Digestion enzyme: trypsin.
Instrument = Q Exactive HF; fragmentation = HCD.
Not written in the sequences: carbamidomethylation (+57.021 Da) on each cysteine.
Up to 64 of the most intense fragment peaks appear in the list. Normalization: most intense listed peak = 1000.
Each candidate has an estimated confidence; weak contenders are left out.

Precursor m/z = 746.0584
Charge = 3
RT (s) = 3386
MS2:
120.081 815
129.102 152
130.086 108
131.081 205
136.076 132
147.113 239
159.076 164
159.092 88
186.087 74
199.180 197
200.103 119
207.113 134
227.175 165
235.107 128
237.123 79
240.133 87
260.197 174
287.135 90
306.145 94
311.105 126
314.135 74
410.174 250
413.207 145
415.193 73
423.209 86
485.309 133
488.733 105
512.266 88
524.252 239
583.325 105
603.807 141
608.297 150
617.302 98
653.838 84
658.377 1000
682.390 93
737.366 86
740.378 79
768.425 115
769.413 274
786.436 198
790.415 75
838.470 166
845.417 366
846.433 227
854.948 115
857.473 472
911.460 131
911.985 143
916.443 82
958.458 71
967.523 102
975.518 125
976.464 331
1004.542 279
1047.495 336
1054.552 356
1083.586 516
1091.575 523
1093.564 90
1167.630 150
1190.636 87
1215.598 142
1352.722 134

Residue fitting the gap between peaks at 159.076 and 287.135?
A difference of 128.059 is observed; it matches glutamine (Q), residue mass 128.059.

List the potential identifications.
SAQGALENINAISEGVVHADLK - 99%

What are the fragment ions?
y1-18 129.102; y1-17 130.086; a2 131.081; y1 147.113; b2 159.076; y2 260.197; b3 287.135; b5 415.193; y5 583.325; y6 682.390; p-17(3+) 740.378; y15(2+) 790.415; y8 838.470; y16-17(2+) 846.433; y16(2+) 854.948; y9 967.523; y19(2+) 975.518; y10 1054.552; y11 1167.630; y13 1352.722